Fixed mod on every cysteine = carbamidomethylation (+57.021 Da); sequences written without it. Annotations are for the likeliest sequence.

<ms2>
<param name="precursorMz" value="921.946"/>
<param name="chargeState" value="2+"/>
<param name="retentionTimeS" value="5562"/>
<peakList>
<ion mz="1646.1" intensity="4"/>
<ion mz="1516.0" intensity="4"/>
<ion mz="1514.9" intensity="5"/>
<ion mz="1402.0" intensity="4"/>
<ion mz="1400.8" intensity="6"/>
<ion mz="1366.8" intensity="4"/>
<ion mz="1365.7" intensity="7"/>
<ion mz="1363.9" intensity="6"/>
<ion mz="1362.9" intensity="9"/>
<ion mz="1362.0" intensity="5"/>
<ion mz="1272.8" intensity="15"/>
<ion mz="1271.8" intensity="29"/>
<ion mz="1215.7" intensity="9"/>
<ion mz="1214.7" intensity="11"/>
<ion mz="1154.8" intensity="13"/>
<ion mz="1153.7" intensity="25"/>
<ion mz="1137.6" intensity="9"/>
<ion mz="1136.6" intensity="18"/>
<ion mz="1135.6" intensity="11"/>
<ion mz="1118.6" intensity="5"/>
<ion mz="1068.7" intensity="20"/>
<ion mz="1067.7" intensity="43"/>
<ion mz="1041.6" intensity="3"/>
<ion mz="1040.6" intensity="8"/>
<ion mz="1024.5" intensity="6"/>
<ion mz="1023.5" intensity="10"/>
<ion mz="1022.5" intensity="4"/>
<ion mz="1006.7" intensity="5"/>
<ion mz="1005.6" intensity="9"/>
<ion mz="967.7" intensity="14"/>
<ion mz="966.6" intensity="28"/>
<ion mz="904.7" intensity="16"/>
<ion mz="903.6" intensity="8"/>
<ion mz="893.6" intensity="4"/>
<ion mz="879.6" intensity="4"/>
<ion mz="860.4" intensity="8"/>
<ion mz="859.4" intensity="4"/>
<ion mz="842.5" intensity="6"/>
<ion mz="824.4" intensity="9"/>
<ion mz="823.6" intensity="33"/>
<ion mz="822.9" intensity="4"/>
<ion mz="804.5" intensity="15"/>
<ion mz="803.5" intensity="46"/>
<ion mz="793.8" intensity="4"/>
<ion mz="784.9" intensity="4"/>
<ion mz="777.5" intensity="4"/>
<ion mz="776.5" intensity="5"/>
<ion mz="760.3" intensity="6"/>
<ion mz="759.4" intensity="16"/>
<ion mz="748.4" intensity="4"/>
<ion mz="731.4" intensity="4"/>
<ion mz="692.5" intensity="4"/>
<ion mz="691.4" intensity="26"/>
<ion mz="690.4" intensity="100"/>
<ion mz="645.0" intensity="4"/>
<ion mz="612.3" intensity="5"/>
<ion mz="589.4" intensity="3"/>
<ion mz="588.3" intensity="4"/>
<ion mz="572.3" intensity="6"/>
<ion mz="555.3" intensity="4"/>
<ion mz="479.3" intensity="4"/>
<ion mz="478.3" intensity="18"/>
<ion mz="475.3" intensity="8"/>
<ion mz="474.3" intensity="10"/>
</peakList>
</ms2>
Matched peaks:
| m/z | ion |
|---|---|
| 690.4 | y6 |
| 803.5 | y7 |
| 1067.7 | y9 |
| 1271.8 | y11 |
| 966.6 | y8 |
| 691.4 | y6 iso1 |
| 1153.7 | b10 |
| 1068.7 | y9 iso1 |
| 1136.6 | b10-NH3 |
| 478.3 | y4 |
| 759.4 | b7-NH3 |
| 804.5 | y7 iso1 |
| 1272.8 | y11 iso1 |
| 967.7 | y8 iso1 |
| 1154.8 | b10 iso1 |
| 1135.6 | b10-H2O |
| 1214.7 | y10 |
| 1023.5 | b9-NH3 |
| 1215.7 | y10 iso1 |
| 1137.6 | b10-NH3 iso1 |
| 860.4 | b8-NH3 |
| 1040.6 | b9 |
| 1365.7 | b12 |
| 1400.8 | y12 |
| 760.3 | b7-NH3 iso1 |
| 572.3 | b5 |
| 1024.5 | b9-NH3 iso1 |
| 612.3 | b6-NH3 |
| 1514.9 | y13 |
| 776.5 | b7 |
| 1366.8 | b12 iso1 |
| 1022.5 | b9-H2O |
| 1402.0 | y12 iso1 |
| 748.4 | a7 |
| 859.4 | b8-H2O |
| 555.3 | b5-NH3 |
| 1516.0 | y13 iso1 |
| 479.3 | y4 iso1 |
| 1041.6 | b9 iso1 |
ID: WAANEGFTYLPDFGVR
Assignment confidence: firm, 99%
PTMs: none | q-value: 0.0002 | Protein's organism: Myxococcus xanthus

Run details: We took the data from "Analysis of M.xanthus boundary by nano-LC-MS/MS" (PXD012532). The biological material was derived from Myxococcus xanthus DK 1622. Conditions of this sample: strain: DK1622; material: colony cells from interaction zone; medium: CTT agar (1.5%); pairing: wild type with wild type (non-boundary); genotype: wild type. Cleaved with trypsin. Spectra were recorded on LTQ Orbitrap Velos using CID fragmentation. Fragments were measured at unit resolution, so match them within 0.5 m/z.